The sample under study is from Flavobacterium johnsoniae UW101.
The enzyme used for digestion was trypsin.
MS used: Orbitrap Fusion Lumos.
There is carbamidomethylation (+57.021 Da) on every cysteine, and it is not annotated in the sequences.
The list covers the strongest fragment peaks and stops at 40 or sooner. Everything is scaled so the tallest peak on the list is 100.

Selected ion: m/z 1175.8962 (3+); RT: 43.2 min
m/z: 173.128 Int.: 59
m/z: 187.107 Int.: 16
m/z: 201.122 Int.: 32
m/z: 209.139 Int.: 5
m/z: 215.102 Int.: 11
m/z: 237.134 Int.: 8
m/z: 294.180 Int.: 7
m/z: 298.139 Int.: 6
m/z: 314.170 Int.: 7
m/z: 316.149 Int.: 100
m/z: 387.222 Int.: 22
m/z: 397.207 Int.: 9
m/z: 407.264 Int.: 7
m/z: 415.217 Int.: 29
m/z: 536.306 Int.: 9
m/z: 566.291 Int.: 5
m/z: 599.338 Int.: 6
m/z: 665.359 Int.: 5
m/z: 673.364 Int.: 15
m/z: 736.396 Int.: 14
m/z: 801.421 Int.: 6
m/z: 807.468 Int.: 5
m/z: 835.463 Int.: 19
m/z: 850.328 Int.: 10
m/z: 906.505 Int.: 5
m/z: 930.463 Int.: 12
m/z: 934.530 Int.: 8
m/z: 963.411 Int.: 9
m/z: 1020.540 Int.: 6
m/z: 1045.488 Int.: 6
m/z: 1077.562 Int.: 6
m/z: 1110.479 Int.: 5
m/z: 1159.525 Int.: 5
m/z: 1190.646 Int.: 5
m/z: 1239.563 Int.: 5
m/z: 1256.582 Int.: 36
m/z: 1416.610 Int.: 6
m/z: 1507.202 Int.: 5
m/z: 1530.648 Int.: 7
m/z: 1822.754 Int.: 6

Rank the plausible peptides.
TVDVVGLDTLVHVANGIYENCPNDEQHELFK, 0.99

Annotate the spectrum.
[(316.149, "b(3)"), (173.128, "a(2)"), (1256.582, "y(10)"), (201.122, "b(2)"), (415.217, "b(4)"), (387.222, "a(4)"), (187.107, "internal VD-CO"), (673.364, "y(5)"), (930.463, "y(7)"), (215.102, "internal VD"), (536.306, "y(4)"), (397.207, "b(4)-H2O"), (237.134, "internal VH"), (314.170, "internal VDV"), (1530.648, "y(12)"), (294.180, "y(2)"), (407.264, "y(3)"), (298.139, "b(3)-H2O"), (1822.754, "y(14)"), (801.421, "y(6)"), (1416.610, "y(11)"), (1045.488, "y(8)"), (209.139, "internal VH-CO"), (1239.563, "y(10)-NH3"), (1159.525, "y(9)")]

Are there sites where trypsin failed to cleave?
None were missed.

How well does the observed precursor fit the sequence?
Expected m/z 1175.9033; deviation -6.1 ppm.

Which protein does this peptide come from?
3-hydroxyacyl-CoA dehydrogenase, NAD-binding (Fjoh_4753, A5FAL7), residues 253 to 283.

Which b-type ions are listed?
b2, b3 and b4.